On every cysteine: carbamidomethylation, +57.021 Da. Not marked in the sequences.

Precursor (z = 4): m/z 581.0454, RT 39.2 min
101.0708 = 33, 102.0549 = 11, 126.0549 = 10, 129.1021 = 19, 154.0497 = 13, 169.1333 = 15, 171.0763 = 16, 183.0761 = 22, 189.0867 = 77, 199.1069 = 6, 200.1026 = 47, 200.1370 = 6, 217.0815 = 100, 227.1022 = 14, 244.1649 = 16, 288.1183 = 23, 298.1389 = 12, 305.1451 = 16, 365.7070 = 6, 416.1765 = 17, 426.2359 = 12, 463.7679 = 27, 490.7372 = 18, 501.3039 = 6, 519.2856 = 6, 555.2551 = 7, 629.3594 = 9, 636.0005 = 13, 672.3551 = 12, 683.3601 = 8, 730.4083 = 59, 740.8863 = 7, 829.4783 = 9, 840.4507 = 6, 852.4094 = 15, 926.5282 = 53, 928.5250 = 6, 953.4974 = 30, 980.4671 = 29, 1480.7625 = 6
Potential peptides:
* SEAQPEAKPEAEQPVTQEKPK (0.99)
Theoretical neutral mass: 2320.1547 Da
Precursor error: -0.9 ppm
Bonds covered: 11 of 20
Fragment annotation: 101.07 (immonium Q), 102.05 (immonium E), 129.10 (y1-H2O), 189.09 (a2), 199.11 (int PE-CO), 200.10 (int AQ), 200.14 (int AK), 217.08 (b2), 227.10 (int PE), 244.16 (y2), 288.12 (b3), 298.14 (int PEA), 365.71 (y6++), 416.18 (b4), 426.24 (int PEAK), 463.77 (y8++), 501.30 (y4), 519.29 (y9-NH3++), 629.36 (y5), 636.00 (y17+++), 730.41 (y6), 740.89 (y13++), 829.48 (y7), 840.45 (y15++), 926.53 (y8), 953.50 (y17++), 1480.76 (y13)

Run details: Peptides were produced with trypsin as the protease. Run on Orbitrap Exploris 480, fragmented with HCD.